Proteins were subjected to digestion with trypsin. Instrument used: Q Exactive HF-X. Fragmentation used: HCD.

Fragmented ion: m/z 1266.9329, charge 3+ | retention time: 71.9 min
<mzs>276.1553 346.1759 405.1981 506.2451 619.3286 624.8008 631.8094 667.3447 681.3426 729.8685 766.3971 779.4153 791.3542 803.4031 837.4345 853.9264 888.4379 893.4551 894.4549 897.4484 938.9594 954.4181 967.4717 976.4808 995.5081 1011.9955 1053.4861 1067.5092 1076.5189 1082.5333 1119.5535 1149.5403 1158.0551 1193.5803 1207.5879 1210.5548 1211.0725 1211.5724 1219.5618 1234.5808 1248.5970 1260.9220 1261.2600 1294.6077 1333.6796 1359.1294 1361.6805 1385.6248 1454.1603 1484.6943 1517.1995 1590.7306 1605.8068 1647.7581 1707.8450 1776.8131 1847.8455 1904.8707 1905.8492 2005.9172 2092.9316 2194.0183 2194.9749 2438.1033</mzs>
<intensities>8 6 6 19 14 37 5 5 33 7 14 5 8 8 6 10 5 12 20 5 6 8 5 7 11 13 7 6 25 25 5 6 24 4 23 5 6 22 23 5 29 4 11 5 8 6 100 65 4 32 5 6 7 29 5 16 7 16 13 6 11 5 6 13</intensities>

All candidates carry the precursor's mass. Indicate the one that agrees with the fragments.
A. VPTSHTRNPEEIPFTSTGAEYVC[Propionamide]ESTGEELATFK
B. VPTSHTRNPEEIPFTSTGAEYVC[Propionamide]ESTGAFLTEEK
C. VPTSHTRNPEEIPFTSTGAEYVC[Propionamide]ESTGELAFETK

Which one? B, VPTSHTRNPEEIPFTSTGAEYVC[Propionamide]ESTGAFLTEEK. How many b and y ions does each candidate match? 35 for A, 41 for B and 35 for C.

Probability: 0.90
Peak annotations: 276.1553 is y2, 346.1759 is internal-PFT, 405.1981 is y3, 506.2451 is y4, 619.3286 is y5, 624.8008 is b11++, 681.3426 is b12++, 729.8685 is b13++, 766.3971 is y6, 779.4153 is b7, 803.4031 is b14++, 837.4345 is y7, 853.9264 is b15++, 888.4379 is b16-H2O++, 893.4551 is b8, 894.4549 is y8, 897.4484 is b16++, 938.9594 is b17-H2O++, 967.4717 is b18-H2O++, 976.4808 is b18++, 995.5081 is y9, 1011.9955 is b19++, 1067.5092 is b20-H2O++, 1076.5189 is b20++, 1082.5333 is y10, 1119.5535 is b10, 1149.5403 is b21-NH3++, 1158.0551 is b21++, 1193.5803 is y11-H2O, 1207.5879 is b22++, 1210.5548 is y22-H2O++, 1211.5724 is y11, 1219.5618 is y22++, 1248.5970 is b11, 1260.9220 is parent-H2O+++, 1261.2600 is parent-NH3+++, 1294.6077 is b23++, 1333.6796 is a12, 1359.1294 is b24++, 1361.6805 is b12, 1385.6248 is y12, 1484.6943 is y13, 1517.1995 is b28++, 1590.7306 is b29++, 1605.8068 is b14, 1647.7581 is y14, 1776.8131 is y15, 1847.8455 is y16, 1904.8707 is y17, 2005.9172 is y18, 2092.9316 is y19, 2438.1033 is y22